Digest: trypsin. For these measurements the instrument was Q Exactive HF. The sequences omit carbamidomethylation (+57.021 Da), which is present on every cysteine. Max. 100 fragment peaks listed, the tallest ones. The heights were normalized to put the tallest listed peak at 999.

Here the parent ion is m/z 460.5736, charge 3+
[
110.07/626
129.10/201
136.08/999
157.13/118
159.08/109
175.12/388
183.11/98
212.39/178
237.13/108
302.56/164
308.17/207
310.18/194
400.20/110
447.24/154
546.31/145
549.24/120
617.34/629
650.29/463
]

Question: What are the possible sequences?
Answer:
1. YNRDTLAVHYK | secure

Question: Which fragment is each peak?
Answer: imm H 110.07, y1-H2O 129.10, imm Y 136.08, internal VH 237.13, internal AVH 308.17, y2 310.18, internal VHY 400.20, y3 447.24, y4 546.31, b4 549.24, y5 617.34, b5 650.29

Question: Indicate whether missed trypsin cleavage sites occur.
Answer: Total missed: 1 (after R3).

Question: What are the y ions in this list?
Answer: y2, y3, y4 and y5.

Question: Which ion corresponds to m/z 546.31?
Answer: Peak at m/z 546.31, assigned y4: the last 4 residues (VHYK), charge 1+.

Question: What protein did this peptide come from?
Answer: UvrABC system protein A (uvrA, A0AAJ5VDV8, Microbacterium maritypicum), residues 783 to 793.